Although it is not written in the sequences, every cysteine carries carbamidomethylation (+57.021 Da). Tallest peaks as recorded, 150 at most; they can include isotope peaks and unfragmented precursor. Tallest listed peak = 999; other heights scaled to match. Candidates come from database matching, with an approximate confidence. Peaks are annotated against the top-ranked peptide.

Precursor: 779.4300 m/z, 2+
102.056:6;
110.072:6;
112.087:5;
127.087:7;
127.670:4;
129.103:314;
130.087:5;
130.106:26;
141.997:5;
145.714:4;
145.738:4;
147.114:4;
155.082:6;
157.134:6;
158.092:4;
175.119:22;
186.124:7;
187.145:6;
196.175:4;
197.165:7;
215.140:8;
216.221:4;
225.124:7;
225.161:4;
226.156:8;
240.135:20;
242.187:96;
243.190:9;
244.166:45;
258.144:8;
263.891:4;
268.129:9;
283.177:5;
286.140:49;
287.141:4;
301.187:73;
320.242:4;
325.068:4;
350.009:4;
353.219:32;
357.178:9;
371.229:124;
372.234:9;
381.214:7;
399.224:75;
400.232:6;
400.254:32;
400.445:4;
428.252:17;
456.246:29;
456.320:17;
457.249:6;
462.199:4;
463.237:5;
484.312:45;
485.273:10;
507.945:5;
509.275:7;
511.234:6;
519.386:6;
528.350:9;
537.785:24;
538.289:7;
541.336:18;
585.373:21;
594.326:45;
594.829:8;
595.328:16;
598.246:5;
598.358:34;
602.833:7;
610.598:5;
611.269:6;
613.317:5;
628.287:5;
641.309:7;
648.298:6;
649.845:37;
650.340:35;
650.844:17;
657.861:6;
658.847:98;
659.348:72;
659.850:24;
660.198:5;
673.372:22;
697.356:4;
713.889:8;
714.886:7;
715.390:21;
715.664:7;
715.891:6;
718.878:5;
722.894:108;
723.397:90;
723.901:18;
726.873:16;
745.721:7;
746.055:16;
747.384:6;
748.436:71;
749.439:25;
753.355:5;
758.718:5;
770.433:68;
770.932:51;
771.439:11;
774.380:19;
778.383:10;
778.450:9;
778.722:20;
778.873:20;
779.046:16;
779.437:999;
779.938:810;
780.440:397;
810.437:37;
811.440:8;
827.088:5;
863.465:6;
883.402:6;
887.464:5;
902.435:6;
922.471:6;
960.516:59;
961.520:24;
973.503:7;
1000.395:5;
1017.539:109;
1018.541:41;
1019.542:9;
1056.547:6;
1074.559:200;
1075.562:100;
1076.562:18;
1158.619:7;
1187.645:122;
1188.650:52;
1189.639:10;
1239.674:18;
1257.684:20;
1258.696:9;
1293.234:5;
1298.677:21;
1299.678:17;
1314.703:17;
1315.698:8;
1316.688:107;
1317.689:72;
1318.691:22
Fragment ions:
147.114,y1
244.166,y2
301.187,y3
400.254,y4
528.350,y5
585.373,y6
748.436,y7
863.465,y8
960.516,y9
1017.539,y10
509.275,y10^2+
1074.559,y11
537.785,y11^2+
1187.645,y12
594.326,y12^2+
1316.688,y13
658.847,y13^2+
722.894,y14^2+
242.187,b2
371.229,b3
484.312,b4
541.336,b5
598.358,b6
810.437,b8
973.503,b9
1158.619,b11
1257.684,b12
1314.703,b13
657.861,b13^2+
129.103,y1-H2O
130.087,y1-NH3
226.156,y2-H2O
283.177,y3-H2O
1056.547,y11-H2O
1298.677,y13-H2O
649.845,y13-H2O^2+
713.889,y14-H2O^2+
225.161,b2-NH3
353.219,b3-H2O
1239.674,b12-H2O
456.320,a4
770.433,parent-H2O^2+
779.437,parent^2+
127.087,internal GP-CO
155.082,internal GP
186.124,internal GK
240.135,internal KE-H2O
258.144,internal KE
357.178,internal ELGG
428.252,internal KELG
102.056,imm. E
130.106,y1-H2O M+1
243.190,b2 M+1
372.234,b3 M+1
538.289,y11^2+ M+1
594.829,y12^2+ M+1
659.348,y13^2+ M+1
659.850,y13^2+ M+2
723.397,y14^2+ M+1
723.901,y14^2+ M+2
749.439,y7 M+1
770.932,parent-H2O^2+ M+1
771.439,parent-H2O^2+ M+2
779.938,parent^2+ M+1
780.440,parent^2+ M+2
811.440,b8 M+1
961.520,y9 M+1
1018.541,y10 M+1
1019.542,y10 M+2
1075.562,y11 M+1
1076.562,y11 M+2
1188.650,y12 M+1
1258.696,b12 M+1
1299.678,y13-H2O M+1
1315.698,b13 M+1
1317.689,y13 M+1
1318.691,y13 M+2
Rank 1: IKELGGPDYGKVGPK, 0.90
PTMs: none
Monoisotopic mass: 1556.8562 Da
Taxon: Homo sapiens
Observed mass: 1556.845 Da
Residues whose order the peaks leave open: none

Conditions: Material from Homo sapiens was analysed. Sample conditions: strain: K562; material: cytoplasmic fraction; extract: total protein; method: nanoLC-MS/MS Q Exactive Plus, data-dependent. enzyme=trypsin. Peptides were fragmented with HCD.